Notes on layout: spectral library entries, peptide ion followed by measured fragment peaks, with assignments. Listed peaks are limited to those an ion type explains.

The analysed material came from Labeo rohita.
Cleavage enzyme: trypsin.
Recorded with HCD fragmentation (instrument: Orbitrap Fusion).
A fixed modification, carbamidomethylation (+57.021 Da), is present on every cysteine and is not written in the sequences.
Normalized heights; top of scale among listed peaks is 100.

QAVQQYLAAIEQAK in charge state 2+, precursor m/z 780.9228
101.070 [18] "a1",
129.101 [21] "y1-H2O",
136.074 [26] "immonium Y",
147.111 [16] "y1",
171.111 [23] "internal AV",
172.106 [30] "a2",
182.091 [18] "b2-H2O",
200.101 [64] "b2",
201.122 [14] "y2-NH3",
218.147 [19] "y2",
228.132 [28] "internal VQ",
257.122 [20] "internal QQ",
281.159 [17] "b3-H2O",
282.142 [28] "b3-NH3",
299.169 [82] "b3",
346.205 [30] "y3",
409.214 [42] "b4-H2O",
410.200 [22] "b4-NH3",
427.226 [19] "b4",
475.246 [54] "y4",
538.259 [29] "b5-NH3",
588.329 [36] "y5",
622.829 [20] "y11-H2O++",
659.366 [57] "y6",
701.321 [29] "b6-NH3",
730.403 [100] "y7",
771.909 [74] "prec-H2O++",
843.484 [81] "y8",
1006.543 [79] "y9",
1117.570 [21] "y10-NH3",
1134.597 [50] "y10",
1245.632 [32] "y11-NH3",
1262.652 [44] "y11",
1361.724 [22] "y12"
Probability: 0.99